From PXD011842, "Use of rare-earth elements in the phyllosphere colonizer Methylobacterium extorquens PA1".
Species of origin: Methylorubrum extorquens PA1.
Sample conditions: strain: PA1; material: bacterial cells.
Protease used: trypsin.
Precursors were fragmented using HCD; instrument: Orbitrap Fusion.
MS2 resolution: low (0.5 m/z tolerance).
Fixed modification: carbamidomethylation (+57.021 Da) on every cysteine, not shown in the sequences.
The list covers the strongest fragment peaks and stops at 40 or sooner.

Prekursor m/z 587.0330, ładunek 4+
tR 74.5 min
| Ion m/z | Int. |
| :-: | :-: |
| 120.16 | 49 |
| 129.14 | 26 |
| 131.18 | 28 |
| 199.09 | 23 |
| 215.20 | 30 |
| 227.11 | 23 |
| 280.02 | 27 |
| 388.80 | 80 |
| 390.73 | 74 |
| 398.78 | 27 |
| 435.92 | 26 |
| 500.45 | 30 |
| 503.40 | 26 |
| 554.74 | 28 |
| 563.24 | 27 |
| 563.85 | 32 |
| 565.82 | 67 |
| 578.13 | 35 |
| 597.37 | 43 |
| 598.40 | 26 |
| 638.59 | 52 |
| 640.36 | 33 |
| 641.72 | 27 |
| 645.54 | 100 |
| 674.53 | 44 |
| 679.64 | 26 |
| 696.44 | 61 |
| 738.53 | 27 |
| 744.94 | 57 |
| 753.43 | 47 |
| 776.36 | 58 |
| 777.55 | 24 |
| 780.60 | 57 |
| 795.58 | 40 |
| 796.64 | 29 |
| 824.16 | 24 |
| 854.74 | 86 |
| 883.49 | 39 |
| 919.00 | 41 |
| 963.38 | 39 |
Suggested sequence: ICFCGDALKFELDPNDFRK
Probability correct: 90%
Calculated monoisotopic mass: 2344.0980 Da
Error: +2.1 ppm
Intensity explained: 32%
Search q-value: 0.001
Order taken from the database: C2-F3, C4-G5, A7-D13, N15-K19
Annotation: 679.64 -> y5, 776.36 -> y6, 388.80 -> y6++, 854.74 -> y14++, 963.38 -> y16++, 744.94 -> y18+++, 753.43 -> b6, 129.14 -> y1-H2O, 563.24 -> b4-H2O, 120.16 -> immonium F, 777.55 -> y6 13C